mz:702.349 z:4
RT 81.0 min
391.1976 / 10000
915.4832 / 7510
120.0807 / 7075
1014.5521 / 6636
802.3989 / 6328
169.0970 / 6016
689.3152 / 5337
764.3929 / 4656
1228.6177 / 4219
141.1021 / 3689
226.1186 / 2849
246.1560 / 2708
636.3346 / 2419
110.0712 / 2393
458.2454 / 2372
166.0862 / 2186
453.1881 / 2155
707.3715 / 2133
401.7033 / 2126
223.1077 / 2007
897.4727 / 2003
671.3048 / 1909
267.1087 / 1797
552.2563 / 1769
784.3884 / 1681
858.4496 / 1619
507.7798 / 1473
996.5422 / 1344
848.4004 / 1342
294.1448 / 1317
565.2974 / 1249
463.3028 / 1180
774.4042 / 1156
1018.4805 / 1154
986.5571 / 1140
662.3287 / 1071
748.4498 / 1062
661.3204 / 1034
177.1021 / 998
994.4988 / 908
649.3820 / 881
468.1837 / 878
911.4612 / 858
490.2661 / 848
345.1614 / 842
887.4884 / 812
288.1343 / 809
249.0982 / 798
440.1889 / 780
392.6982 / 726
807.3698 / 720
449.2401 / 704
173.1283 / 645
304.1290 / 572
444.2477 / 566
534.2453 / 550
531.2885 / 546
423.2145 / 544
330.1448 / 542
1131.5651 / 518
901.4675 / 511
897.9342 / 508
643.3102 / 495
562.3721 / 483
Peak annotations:
mz,ion
110.0712,immonium H
120.0807,immonium F
246.1560,y(2)
531.2885,y(5)
565.2974,b(2)
636.3346,b(3)
662.3287,y(6)
707.3715,b(4)
764.3929,b(5)
848.4004,y(16)^2+
858.4496,y(8)
897.9342,y(17)^2+
911.4612,b(6)
994.4988,b(7)-18
1018.4805,y(9)
1131.5651,y(10)
1228.6177,y(11)
Call: [TMTpro]-MEAAGFTVSGADHPIC[Carbamidomethyl]PVMLGDAR
Probability correct: 0.99
PTMs: a TMTpro tag on the N-terminus and carbamidomethylation on C16
Elemental formula: C114[13C]7H193N31[15N]2O37S3
Monoisotopic mass: 2805.3573 Da
Matched intensity: 28%
Cleavages seen: 14 of 23
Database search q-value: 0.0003
From protein: 2-amino-3-ketobutyrate coenzyme A ligase, mitochondrial (Gcat, O88986)
Species: Mus musculus
Precursor neutral mass: 2805.367 Da
Order taken from the database: M1-E2, S9-H13, P17-V18, L20-D22, A23-R24

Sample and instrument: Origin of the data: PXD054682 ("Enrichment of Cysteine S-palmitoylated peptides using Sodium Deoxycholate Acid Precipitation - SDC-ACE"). Species in the dataset: Acyrthosiphon pisum and Mus musculus. The sample: material: tissue membrane protein fraction (pooled TMT mix of six tissues); tmt channels: kidney, heart, brain, liver, brown adipose tissue, white adipose tissue (2 replicates each), tissue mixture; extract: SDC-ACE enriched de-palmitoylated peptides; method: TMTpro labelling, high pH RP fractionation, Orbitrap Exploris 480, HCD; fraction: high pH fraction 05. enzyme=trypsin. Spectra were acquired by HCD fragmentation.